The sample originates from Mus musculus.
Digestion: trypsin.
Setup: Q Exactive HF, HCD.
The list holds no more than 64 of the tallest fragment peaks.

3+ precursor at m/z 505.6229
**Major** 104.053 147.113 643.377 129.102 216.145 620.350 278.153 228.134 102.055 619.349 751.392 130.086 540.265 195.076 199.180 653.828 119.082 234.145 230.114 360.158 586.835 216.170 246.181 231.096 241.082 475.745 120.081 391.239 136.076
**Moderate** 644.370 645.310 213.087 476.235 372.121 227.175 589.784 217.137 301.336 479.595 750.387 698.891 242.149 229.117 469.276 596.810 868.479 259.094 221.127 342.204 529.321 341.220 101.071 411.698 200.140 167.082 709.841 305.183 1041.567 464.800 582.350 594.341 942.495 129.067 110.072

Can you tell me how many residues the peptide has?
Peptide length = 14 residues.

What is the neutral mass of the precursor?
Result 1513.847 Da; calc: (m/z − 1.00728) × 3.

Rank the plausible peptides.
#1 TQLDEARGLLLASK (0.99)

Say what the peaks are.
- 101.071: Q immonium
- 102.055: E immonium
- 129.102: y(1)-H2O
- 130.086: y(1)-NH3
- 147.113: y(1)
- 213.087: b(2)-NH3
- 230.114: b(2)
- 234.145: y(2)
- 305.183: y(3)
- 464.800: y(9)++
- 529.321: y(10)++
- 586.835: y(11)++
- 643.377: y(12)++
- 698.891: y(13)-NH3++

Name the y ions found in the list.
y1, y2, y3, y9, y10, y11 and y12.

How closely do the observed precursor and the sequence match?
The error is +0.3 ppm, given a calculated m/z of 505.6227.